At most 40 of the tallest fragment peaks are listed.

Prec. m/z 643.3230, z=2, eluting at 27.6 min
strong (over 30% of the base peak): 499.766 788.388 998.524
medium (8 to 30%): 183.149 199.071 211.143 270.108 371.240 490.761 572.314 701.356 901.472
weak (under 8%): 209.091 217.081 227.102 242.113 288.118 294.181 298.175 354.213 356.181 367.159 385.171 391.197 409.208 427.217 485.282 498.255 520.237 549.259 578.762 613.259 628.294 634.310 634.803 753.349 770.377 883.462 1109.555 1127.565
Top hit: ASEPLSESNPVR
Assignment confidence: 99%
Modifications: none
Elemental formula: C53H88N16O21
Cleavages seen: 8 of 11
Protein: Maintenance of telomere capping protein 1 (CTHT_0074470, G0SI47)
Position in protein: 328-339
Protein's organism: Chaetomium thermophilum
Measured neutral mass: 1284.631 Da
Order not fixed by the main ion series: A1-S2, P10-R12
Peak identities:
- internal PL-28, 183.149
- internal SE-18, 199.071
- internal EP-18, 209.091
- internal PL, 211.143
- internal SE, 217.081
- internal EP, 227.102
- b3-18, 270.108
- b3, 288.118
- internal PLS, 298.175
- y3-17, 354.213
- b4-18, 367.159
- y3, 371.240
- b4, 385.171
- internal SEPL, 427.217
- y4, 485.282
- y9-18^2+, 490.761
- b5, 498.255
- y9^2+, 499.766
- y5, 572.314
- internal PLSESN, 628.294
- parent-18^2+, 634.310
- parent-17^2+, 634.803
- y6, 701.356
- y7-18, 770.377
- y7, 788.388
- y8-18, 883.462
- y8, 901.472
- y9, 998.524
- y10-18, 1109.555
- y10, 1127.565

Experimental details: The specimen is from Thermochaetoides thermophila. Sample details: material: purified mitochondrial complex I. Peptides were produced with trypsin as the protease. Fragmentation: HCD; instrument: Orbitrap Fusion Lumos.